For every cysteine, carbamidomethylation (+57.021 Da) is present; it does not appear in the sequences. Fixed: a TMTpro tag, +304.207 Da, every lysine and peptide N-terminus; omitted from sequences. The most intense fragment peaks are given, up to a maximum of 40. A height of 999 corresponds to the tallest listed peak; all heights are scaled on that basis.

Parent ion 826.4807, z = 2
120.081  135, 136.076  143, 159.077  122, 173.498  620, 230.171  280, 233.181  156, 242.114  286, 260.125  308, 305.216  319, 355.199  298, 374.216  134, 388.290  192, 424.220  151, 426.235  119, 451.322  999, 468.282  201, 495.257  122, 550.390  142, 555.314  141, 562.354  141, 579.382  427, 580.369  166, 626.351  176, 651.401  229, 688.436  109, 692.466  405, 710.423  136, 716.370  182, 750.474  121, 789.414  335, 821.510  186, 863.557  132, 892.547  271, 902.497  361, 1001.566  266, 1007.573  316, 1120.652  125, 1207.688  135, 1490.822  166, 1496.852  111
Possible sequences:
  YSAYLVAEK [99%]
Modified residues: only the fixed ones
Formula: C65[13C]14H124N12[15N]4O21
Error: -0.6 ppm
Observed mass: 1650.947 Da
Peptide ends: one end was not made by the enzyme
Identified fragments:
mz,ion
136.076,immonium Y
305.216,cleaved tag
451.322,y1
468.282,b1
555.314,b2
562.354,y2-H2O
580.369,y2
626.351,b3
651.401,y3
750.474,y4
789.414,b4
863.557,y5
902.497,b5
1001.566,b6

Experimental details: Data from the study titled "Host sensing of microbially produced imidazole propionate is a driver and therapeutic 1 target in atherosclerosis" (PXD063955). Origin (species): Mus musculus. The sample was digested using trypsin. Precursors were fragmented using HCD; instrument: Orbitrap Fusion.